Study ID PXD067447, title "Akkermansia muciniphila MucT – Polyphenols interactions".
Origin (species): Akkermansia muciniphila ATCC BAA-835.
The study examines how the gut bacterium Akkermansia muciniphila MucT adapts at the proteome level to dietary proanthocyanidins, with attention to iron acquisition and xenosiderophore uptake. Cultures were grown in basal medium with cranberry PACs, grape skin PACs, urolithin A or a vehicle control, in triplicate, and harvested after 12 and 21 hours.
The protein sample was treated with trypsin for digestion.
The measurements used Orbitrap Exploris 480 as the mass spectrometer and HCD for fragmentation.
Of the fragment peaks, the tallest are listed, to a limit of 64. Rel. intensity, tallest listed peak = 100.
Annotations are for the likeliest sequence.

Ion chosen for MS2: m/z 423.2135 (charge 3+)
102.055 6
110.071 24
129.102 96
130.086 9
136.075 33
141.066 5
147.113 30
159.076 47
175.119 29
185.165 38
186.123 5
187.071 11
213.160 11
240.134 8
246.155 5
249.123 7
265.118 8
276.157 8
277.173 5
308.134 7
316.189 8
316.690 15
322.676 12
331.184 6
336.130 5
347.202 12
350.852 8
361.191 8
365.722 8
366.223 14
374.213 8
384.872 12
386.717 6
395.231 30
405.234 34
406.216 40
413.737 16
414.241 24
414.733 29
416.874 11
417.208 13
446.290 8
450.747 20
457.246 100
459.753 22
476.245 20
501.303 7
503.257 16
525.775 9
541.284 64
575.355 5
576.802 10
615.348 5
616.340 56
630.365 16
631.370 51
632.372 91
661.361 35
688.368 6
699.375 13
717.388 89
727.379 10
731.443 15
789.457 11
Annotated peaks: 175.12 [y1]; 246.16 [y2]; 347.20 [y3]; 476.25 [y4]; 661.36 [y6]; 331.18 [y6^2+]; 789.46 [y7]; 395.23 [y7^2+]; 459.75 [y8^2+]; 541.28 [y9^2+]; 361.19 [y9^3+]; 576.80 [y10^2+]; 384.87 [y10^3+]; 187.07 [b2]; 386.72 [y7-17^2+]; 450.75 [y8-18^2+]; 159.08 [a2]; 417.21 [p-18^3+]; 102.06 [E immonium]; 136.08 [Y immonium]
Likeliest peptide: DAYEKGKETAR
Match confidence: firm, 99%
PTMs: none
Elemental formula: C53H86N16O20
Calculated monoisotopic mass: 1266.6204 Da
Explained intensity: 29%
Bonds covered: 9 of 10
Protein match: Late embryogenesis abundant protein (Amuc_0882, B2UQI0)
Location: 68-78